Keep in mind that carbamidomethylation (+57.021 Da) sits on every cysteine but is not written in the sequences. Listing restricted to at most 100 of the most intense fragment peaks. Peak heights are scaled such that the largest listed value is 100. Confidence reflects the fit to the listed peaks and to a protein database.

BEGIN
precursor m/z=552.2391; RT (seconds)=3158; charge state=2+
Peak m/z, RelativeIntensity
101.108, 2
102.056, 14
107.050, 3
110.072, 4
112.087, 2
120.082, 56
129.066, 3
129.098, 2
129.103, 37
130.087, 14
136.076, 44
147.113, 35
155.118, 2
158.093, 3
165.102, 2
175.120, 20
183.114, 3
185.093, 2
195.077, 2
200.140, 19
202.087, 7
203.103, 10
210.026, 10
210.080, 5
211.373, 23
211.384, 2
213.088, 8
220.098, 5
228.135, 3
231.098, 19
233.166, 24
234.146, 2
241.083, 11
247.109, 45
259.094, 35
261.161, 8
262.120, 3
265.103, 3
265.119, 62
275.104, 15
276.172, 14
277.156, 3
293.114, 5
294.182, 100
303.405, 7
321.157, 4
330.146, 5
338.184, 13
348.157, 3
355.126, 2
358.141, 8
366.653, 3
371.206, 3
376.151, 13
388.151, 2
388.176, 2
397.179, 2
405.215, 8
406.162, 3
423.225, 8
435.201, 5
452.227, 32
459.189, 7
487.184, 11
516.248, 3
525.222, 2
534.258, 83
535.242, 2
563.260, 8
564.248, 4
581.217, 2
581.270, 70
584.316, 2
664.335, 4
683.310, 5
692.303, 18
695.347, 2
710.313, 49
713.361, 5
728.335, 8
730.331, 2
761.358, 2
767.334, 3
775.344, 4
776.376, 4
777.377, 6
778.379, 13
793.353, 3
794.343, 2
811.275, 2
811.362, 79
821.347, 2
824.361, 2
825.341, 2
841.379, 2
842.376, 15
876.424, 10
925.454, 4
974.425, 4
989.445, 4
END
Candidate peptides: {"EYTEENYR": "99%"}
PTMs: none | Theoretical neutral mass: 1102.4567 Da | Share of listed intensity explained: 37% | Bonds covered: 7 of 7 | Source protein: glycerol kinase (Gk2, Q961K9) | Precursor neutral mass: 1102.464 Da
Marked peaks:
811.362,y6+
581.270,y4+
265.119,a2+
710.313,y5+
136.076,Imm-Y
452.227,y3+
175.120,y1+
692.303,y5-H2O+
275.104,b2-H2O+
102.056,a1+
338.184,y2+
376.151,b3-H2O+
563.260,y4-H2O+
293.114,b2+
435.201,y3-NH3+
564.248,y4-NH3+
974.425,y7+
321.157,y2-NH3+
793.353,y6-H2O+
158.093,y1-NH3+
112.087,Imm-R-NH3
397.179,y6-H2O++
Probable second peptide in the scan: NLYENVHSK, charge 2, m/z 552.28; its peaks: y1+ 147.113, b2+ 228.135, y2+ 234.146, y3+ 371.206, y5+ 584.316, y6+ 713.361, y7+ 876.424

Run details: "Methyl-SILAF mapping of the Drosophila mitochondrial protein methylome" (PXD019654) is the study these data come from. Sample: Drosophila melanogaster. Protease used: trypsin. How were the ions fragmented? By HCD.